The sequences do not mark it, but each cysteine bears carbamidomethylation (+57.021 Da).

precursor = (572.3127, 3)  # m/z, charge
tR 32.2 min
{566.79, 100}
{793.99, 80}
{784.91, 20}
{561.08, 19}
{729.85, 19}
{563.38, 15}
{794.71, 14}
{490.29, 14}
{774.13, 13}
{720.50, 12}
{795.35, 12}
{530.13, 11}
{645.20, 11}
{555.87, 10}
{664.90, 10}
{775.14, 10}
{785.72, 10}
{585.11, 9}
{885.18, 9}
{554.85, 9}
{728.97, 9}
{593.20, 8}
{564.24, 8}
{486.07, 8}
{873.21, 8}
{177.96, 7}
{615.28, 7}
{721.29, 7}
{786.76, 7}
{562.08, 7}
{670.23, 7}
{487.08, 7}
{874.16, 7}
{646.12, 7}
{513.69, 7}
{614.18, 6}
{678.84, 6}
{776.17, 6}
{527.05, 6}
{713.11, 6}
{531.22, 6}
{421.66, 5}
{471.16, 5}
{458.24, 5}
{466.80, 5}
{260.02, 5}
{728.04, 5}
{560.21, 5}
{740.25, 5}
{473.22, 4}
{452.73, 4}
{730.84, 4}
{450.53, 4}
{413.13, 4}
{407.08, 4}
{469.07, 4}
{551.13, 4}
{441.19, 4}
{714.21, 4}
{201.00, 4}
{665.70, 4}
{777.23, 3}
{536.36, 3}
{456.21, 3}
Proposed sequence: KEEVKVEVEDGNVLK (0.99)
Modified residues: none; Precursor error: +0.8 ppm; Bonds covered: 12 of 14; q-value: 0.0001; Order taken from the database: V6-E7, L14-K15
What each peak is:
793.99 → y14++
784.91 → b14++ or y14-H2O++
729.85 → y13++
774.13 → y7+
530.13 → y5+
645.20 → y6+
664.90 → y12++
593.20 → b10++
486.07 → b4+
873.21 → y8+
615.28 → y11++
614.18 → b5+
678.84 → b12++
421.66 → b7++
471.16 → b8++
260.02 → y2+
473.22 → y4+
469.07 → b4-NH3+
551.13 → y10++

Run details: The peptides result from digestion with trypsin. The technique used to fragment the peptides was CID. Fragment m/z values are accurate only to about 0.5.